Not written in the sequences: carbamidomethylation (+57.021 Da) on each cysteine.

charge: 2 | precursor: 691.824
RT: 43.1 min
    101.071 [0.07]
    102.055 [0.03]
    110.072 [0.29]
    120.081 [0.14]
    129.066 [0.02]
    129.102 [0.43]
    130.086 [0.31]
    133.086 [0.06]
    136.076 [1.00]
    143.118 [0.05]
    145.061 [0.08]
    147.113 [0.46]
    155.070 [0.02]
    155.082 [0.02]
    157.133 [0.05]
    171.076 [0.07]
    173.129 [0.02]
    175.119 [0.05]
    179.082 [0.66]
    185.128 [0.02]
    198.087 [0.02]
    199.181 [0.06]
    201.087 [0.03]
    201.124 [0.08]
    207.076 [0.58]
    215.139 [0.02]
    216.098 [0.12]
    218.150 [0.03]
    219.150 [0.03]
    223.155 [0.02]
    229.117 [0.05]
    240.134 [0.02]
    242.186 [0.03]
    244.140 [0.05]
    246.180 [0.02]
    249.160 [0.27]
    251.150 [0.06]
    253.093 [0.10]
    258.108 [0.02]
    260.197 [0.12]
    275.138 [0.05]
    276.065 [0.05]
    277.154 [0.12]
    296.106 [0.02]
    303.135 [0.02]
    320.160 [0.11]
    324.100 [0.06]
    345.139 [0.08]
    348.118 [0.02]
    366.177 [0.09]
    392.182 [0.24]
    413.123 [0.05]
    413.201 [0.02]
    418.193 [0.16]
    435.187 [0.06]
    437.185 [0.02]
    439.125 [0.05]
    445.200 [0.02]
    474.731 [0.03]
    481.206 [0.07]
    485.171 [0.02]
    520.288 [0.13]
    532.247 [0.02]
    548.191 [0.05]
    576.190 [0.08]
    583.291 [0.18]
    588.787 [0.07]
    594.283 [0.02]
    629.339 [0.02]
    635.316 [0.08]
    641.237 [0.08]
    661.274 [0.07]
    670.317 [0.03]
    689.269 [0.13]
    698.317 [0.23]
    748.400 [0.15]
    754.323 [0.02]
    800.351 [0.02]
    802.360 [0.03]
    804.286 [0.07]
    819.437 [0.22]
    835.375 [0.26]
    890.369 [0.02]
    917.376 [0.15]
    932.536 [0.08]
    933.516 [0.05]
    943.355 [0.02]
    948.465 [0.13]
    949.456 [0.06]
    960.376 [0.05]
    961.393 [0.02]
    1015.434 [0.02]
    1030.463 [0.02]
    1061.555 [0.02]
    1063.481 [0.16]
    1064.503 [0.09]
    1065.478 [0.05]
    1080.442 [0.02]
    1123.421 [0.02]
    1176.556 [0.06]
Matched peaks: imm. Y (136.08), a1 (179.08), b1 (207.08), y1 (147.11), y1-H2O (129.10), y1-NH3 (130.09), imm. H (110.07), internal YL-CO (249.16), y6 (835.38), y5 (698.32), y4 (583.29), y8 (1063.48), y6++ (418.19), y7 (948.47), internal YL (277.15), y2 (260.20), b2 (320.16), internal HD (253.09), internal DLH (366.18), internal LD-CO (201.12), internal HDCY (576.19), y9++ (588.79), internal DLHD (481.21), b3 (435.19), internal CY (324.10), internal LH (251.15), internal HDC (413.12), internal DCY (439.13), internal DC (276.07), internal LD (229.12), y2-H2O (242.19), y7++ (474.73), y8++ (532.25), internal CY-CO (296.11), b6 (800.35), internal CYL (437.19), internal LH-CO (223.16)
Likeliest peptide: (carb)-YLDLHDCYLK
P(correct): 99%
Could also be: none in contention
Chemical formula: C62H91N15O19S
Cleavages seen: 8 of 9
Measured neutral mass: 1381.633 Da

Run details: The analysed material came from Homo sapiens. Proteolytic enzyme: trypsin. Fragmentation | HCD.